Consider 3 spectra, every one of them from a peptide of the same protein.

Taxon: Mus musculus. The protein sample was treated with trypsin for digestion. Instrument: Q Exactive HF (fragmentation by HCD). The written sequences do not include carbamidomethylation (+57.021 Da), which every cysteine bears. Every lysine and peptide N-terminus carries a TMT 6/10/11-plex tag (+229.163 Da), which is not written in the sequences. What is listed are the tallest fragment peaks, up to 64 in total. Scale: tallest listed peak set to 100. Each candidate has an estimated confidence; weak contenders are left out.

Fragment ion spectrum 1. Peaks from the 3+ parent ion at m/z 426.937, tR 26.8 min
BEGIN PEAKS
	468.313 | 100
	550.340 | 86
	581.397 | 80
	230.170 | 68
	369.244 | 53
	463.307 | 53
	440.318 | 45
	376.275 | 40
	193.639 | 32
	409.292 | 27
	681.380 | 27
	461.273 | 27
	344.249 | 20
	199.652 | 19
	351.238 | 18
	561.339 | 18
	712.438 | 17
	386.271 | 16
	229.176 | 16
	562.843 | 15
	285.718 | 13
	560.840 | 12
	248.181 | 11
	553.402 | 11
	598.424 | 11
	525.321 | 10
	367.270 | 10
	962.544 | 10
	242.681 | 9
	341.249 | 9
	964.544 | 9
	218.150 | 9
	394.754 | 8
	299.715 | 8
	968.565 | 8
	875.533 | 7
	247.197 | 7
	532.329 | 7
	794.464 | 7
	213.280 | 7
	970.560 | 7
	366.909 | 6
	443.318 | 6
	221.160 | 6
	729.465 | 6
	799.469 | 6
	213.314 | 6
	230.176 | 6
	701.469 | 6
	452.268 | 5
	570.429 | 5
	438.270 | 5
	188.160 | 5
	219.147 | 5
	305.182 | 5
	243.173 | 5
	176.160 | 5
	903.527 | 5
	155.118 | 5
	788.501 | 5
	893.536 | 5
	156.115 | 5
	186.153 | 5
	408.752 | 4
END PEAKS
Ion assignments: y1 at 376.275; y2 at 463.307; y3 at 550.340; y4 at 681.380; y5 at 794.464; y6 at 893.536; b1 at 386.271; b1(2+) at 193.639; b2(2+) at 243.173; b3 at 598.424; b3(2+) at 299.715; b4 at 729.465; b5(2+) at 408.752; b6 at 903.527; b6(2+) at 452.268; y3-H2O at 532.329; b2-NH3 at 468.313; b3-NH3 at 581.397; b4-NH3 at 712.438; b5-NH3 at 799.469; a3 at 570.429; a4 at 701.469; a6 at 875.533; intact tag at 230.170
Best candidate: RVLMSSK - almost certain

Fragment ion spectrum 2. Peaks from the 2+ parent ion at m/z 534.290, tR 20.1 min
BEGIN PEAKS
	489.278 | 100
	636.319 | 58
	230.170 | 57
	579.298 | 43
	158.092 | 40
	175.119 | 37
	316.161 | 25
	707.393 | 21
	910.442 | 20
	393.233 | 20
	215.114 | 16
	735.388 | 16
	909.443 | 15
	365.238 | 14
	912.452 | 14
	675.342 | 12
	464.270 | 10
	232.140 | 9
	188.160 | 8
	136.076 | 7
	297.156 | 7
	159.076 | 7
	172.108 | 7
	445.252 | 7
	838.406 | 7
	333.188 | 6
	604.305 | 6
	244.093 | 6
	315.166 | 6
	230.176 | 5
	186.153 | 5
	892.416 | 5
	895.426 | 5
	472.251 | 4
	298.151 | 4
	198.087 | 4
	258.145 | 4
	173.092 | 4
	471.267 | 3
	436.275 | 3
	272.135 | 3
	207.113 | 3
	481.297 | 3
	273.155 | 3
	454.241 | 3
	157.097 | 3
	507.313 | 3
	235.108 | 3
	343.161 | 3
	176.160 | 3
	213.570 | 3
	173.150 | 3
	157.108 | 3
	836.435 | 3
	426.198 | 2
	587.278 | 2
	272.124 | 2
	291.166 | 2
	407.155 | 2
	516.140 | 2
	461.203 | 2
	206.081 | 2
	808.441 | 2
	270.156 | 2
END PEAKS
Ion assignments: y1 at 175.119; y2 at 232.140; y3 at 333.188; y5 at 489.278; y6 at 604.305; y7 at 675.342; b1 at 393.233; b2 at 464.270; b3 at 579.298; b4 at 636.319; b5 at 735.388; b6 at 836.435; y1-H2O at 157.108; y1-NH3 at 158.092; y2-NH3 at 215.114; y3-NH3 at 316.161; y5-H2O at 471.267; y5-NH3 at 472.251; y6-NH3 at 587.278; a1 at 365.238; a2 at 436.275; a5 at 707.393; a6 at 808.441; int GV at 157.097; int TG at 159.076; int ADG at 244.093; int GVT at 258.145; int DGV at 272.124; int GVTG at 315.166; int ADGV at 343.161; immonium Y at 136.076; intact tag at 230.170
Best candidate: YADGVTGR - almost certain

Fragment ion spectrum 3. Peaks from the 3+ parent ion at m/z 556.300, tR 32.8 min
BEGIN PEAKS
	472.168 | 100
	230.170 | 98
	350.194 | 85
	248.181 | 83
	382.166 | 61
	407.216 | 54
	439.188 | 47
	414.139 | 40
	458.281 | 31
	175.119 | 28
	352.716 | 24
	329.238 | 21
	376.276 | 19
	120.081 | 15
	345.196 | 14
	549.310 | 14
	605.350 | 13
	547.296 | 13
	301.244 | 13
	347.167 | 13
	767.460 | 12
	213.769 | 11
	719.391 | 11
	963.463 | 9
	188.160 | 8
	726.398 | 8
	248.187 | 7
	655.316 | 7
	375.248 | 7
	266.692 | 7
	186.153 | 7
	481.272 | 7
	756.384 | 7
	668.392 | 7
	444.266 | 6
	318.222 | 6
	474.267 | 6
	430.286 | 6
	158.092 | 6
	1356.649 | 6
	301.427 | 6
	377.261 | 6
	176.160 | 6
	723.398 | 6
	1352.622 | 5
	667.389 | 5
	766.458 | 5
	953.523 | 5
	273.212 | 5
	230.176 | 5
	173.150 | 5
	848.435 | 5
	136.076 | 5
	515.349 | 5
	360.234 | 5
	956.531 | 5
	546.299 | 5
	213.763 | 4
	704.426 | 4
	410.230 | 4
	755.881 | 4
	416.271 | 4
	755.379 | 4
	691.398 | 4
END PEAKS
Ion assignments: y1 at 376.276; y2(2+) at 266.692; y4 at 704.426; y4(2+) at 352.716; y5(2+) at 410.230; b1 at 329.238; b2 at 458.281; b3 at 605.350; b4 at 719.391; b5 at 848.435; b6 at 963.463; y2-NH3 at 515.349; a1 at 301.244; a2 at 430.286; a4 at 691.398; immonium F at 120.081; intact tag at 230.170
Best candidate: VEFNEDGDRK - almost certain

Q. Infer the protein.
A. Glutamate receptor ionotropic, NMDA 1 (Grin1, P35438).

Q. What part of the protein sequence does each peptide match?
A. RVLMSSK (323-329), YADGVTGR (330-337), VEFNEDGDRK (338-347).

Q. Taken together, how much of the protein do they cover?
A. 3%, that is 25 of 938 residues.